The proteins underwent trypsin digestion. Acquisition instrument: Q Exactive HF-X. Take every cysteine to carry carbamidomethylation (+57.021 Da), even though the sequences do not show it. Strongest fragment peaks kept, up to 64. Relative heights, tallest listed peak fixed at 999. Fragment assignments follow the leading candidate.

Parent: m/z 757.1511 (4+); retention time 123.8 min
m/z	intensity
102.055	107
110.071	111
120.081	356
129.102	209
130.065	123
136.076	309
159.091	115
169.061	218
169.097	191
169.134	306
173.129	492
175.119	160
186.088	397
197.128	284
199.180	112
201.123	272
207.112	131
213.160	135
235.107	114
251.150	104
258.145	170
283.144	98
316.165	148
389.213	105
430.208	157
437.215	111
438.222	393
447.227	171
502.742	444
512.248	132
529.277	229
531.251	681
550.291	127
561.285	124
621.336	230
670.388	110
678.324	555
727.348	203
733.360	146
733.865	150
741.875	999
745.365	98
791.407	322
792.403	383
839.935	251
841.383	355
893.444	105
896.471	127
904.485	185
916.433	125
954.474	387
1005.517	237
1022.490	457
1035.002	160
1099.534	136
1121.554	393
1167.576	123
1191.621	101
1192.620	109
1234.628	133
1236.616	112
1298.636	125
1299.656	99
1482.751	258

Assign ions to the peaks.
389.21 = y4; 727.35 = y8; 841.38 = y9; 954.47 = y10; 1167.58 = y12; 1482.75 = y15; 741.88 = y15++; 791.41 = y16++; 839.94 = y17++; 896.47 = y18++; 251.15 = b2; 437.22 = b4; 550.29 = b5; 621.34 = b6; 792.40 = b8; 893.44 = b9; 447.23 = b9++; 1022.49 = b10; 1121.55 = b11; 561.29 = b11++; 1234.63 = b12; 129.10 = y1-H2O; 733.36 = y15-NH3++; 438.22 = b9-H2O++; 502.74 = b10-H2O++; 169.10 = int. PA; 169.13 = int. PV-CO; 197.13 = int. PV; 213.16 = int. VI; 316.17 = int. PAF; 430.21 = int. PAFN; 529.28 = int. PAFNV; 102.06 = immonium E; 110.07 = immonium H; 120.08 = immonium F; 733.87 = y15-NH3++ isotope

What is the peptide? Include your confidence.
- HIADLAGNTEVILPVPAFNVINGGSHAGNK: 0.99

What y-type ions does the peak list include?
y4, y8, y9, y10, y12, y15, y16, y17 and y18.

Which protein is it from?
Enolase (DPMN_159151, A0A9D4IQG2, Dreissena polymorpha), residues 133 to 162.